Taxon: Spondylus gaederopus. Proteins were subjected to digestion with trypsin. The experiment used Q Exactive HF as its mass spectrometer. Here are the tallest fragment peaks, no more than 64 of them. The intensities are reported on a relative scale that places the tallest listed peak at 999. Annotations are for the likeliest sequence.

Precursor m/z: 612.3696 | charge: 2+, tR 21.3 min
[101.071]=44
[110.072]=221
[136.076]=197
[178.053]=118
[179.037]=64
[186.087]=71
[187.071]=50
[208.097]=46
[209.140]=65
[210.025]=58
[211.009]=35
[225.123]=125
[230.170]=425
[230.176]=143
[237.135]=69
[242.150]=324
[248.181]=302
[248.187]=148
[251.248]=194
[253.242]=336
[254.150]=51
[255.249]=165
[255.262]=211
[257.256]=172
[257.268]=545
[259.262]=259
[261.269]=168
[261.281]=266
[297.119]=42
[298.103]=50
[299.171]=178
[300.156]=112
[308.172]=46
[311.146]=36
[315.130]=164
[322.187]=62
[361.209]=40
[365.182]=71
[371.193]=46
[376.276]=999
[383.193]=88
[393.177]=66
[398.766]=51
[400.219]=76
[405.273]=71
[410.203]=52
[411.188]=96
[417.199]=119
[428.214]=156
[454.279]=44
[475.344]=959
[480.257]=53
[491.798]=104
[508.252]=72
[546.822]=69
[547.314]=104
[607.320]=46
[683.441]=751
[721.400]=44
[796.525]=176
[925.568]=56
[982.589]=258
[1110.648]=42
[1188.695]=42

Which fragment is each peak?
376.276 -> y1 | 475.344 -> y2 | 683.441 -> y4 | 230.170 -> intact tag | 242.150 -> b2 | 982.589 -> y7 | 110.072 -> immonium H | 299.171 -> b3 | 796.525 -> y5 | 315.130 -> int(QGE) | 428.214 -> b4 | 225.123 -> b2-NH3 | 300.156 -> int(GEI) | 547.314 -> y8-NH3 2+ | 491.798 -> y7 2+ | 411.188 -> b4-NH3 | 400.219 -> a4 | 186.087 -> int(QG) | 237.135 -> int(HV) | 546.822 -> y8-H2O 2+ | 209.140 -> int(HV-CO) | 322.187 -> int(IAH) | 925.568 -> y6 | 410.203 -> b4-H2O | 398.766 -> y5 2+ | 187.071 -> int(GE) | 371.193 -> int(GEIA) | 308.172 -> int(AHV) | 101.071 -> immonium Q | 454.279 -> y6-H2O 2+ | 1110.648 -> y8 | 297.119 -> int(QGE-H2O)

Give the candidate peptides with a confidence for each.
LQGEIAHVK[+229.1629]
Match probability: 99%
Other possibilities: none